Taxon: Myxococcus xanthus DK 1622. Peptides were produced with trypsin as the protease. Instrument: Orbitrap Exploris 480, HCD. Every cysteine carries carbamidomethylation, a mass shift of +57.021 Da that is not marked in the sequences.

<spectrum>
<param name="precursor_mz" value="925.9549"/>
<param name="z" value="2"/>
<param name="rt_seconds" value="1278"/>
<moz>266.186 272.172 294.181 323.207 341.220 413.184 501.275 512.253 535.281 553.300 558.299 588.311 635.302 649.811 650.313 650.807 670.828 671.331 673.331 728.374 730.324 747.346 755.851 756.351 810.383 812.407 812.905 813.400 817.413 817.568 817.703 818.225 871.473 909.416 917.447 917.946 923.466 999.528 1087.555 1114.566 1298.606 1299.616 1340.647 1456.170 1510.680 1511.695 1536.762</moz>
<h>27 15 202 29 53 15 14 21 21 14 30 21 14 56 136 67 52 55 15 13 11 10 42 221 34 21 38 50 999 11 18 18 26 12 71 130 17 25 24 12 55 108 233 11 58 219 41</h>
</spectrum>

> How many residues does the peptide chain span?
16 amino acid residues.

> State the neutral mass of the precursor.
(m/z − 1.00728) × 2 = 1849.895 Da.

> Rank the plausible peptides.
{"QVIPDPDYIHDANTPR": "firm"}

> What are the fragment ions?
{"p-17^2 13C": 917.946, "p-17^2": 917.447, "y13": 1510.680, "y11^2": 649.811, "y11": 1298.606, "b3": 341.220, "y14^2 13C2": 813.400, "y13^2": 755.851, "y14^2 13C": 812.905, "y7": 810.383, "y5": 558.299, "b3-18": 323.207, "y14^2": 812.407, "b5-18": 535.281, "y8": 923.466, "y2": 272.172, "y6": 673.331, "b5": 553.300, "y13-17^2": 747.346}

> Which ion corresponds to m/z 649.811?
m/z 649.811 is identified as y11^2, representing the last 11 residues (PDYIHDANTPR), charge 2+.